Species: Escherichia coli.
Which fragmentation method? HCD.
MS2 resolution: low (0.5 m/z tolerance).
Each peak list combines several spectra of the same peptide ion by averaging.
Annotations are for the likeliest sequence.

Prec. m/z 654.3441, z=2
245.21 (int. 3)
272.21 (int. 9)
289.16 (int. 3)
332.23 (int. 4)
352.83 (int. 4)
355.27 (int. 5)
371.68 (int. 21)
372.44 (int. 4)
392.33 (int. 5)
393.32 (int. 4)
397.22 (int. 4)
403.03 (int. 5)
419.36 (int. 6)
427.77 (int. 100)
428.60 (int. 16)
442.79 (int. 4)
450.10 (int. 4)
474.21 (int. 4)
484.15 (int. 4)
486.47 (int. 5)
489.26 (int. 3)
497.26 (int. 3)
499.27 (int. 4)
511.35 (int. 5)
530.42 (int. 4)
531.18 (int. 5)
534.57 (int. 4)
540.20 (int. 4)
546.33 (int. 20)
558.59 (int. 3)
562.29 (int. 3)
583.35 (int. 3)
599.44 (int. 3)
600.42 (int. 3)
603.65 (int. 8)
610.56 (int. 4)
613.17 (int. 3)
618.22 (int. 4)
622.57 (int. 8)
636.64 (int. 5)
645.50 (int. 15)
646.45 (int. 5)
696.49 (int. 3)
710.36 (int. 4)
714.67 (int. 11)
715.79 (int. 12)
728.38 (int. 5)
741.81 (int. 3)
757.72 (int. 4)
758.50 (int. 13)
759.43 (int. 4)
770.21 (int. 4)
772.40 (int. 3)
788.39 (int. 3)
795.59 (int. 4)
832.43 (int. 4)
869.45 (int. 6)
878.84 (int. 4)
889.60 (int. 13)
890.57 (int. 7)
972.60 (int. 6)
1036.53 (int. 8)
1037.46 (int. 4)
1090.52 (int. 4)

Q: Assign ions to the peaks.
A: 272.21: b3; 289.16: y2; 419.36: b4; 489.26: y4; 546.33: y5; 758.50: y7; 759.43: y7 isotope; 889.60: y8; 890.57: y8 isotope; 1036.53: y9; 1037.46: y9 isotope

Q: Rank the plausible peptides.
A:
1) TGLM(ox)MLVGSINR (probable, 95%)
2) TGLMM(ox)LVGSINR (outside chance, 5%)
The peaks do not settle the modification site.

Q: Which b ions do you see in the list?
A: b3 and b4.